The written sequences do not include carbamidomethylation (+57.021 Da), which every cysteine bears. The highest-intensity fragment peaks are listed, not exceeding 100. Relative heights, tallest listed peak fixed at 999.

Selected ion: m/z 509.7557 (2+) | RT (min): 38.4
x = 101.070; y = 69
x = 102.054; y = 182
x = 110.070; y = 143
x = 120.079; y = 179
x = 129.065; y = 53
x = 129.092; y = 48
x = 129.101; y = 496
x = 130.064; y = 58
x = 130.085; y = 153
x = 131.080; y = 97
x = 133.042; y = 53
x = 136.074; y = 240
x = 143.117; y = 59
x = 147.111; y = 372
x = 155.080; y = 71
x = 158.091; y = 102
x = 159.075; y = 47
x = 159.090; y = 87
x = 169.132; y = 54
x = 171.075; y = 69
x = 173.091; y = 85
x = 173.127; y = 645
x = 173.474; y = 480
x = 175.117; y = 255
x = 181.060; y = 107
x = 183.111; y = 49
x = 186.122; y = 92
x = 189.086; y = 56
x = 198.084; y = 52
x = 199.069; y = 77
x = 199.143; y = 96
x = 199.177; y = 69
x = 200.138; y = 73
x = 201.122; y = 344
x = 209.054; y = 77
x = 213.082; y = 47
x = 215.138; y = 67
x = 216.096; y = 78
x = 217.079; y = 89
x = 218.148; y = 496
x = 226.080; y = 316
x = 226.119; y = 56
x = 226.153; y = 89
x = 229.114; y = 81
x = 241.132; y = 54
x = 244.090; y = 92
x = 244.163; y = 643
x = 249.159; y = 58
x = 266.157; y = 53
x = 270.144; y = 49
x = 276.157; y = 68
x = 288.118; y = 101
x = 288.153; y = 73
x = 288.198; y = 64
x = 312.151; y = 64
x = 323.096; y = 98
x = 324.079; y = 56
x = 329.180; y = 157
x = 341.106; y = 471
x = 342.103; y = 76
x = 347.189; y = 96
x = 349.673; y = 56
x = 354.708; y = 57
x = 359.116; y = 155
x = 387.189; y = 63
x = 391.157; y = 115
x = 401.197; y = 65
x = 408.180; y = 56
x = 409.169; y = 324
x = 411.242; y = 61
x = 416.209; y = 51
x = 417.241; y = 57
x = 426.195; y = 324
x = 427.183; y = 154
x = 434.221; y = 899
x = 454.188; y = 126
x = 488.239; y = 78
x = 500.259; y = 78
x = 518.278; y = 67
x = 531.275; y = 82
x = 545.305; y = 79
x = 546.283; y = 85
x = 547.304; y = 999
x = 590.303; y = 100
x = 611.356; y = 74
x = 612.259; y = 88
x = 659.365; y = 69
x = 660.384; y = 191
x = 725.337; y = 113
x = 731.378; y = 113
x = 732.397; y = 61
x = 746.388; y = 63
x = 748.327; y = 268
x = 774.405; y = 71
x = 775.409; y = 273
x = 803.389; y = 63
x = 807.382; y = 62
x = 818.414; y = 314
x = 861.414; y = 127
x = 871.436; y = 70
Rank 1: ENDIISEAK, probability 99%
Mods: none
Theoretical neutral mass: 1017.4979 Da
Share of listed intensity explained: 42%
Cleavages seen: 7 of 8
Measured neutral mass: 1017.497 Da
Stretches of unproven order: E1-N2
Peak assignments: [(102.054, "a(1)"), (129.101, "y(1)-H2O"), (130.085, "y(1)-NH3"), (147.111, "y(1)"), (200.138, "y(2)-H2O"), (201.122, "y(2)-NH3"), (216.096, "a(2)"), (218.148, "y(2)"), (226.080, "b(2)-H2O"), (244.090, "b(2)"), (288.118, "SEA internal"), (329.180, "y(3)-H2O"), (341.106, "b(3)-H2O"), (347.189, "y(3)"), (359.116, "b(3)"), (401.197, "ISEA internal"), (416.209, "y(4)-H2O"), (434.221, "y(4)"), (454.188, "b(4)-H2O"), (547.304, "y(5)"), (660.384, "y(6)"), (775.409, "y(7)"), (871.436, "y(8)-H2O")]

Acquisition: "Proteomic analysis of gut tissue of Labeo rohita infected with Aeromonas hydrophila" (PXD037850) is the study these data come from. The sample comes from Labeo rohita. Conditions of this sample: material: intestine tissue; treatment: vehicle (PBS injection); time: 48 hours post infection. Cleavage enzyme: trypsin. Precursors were fragmented using HCD; instrument: Orbitrap Fusion.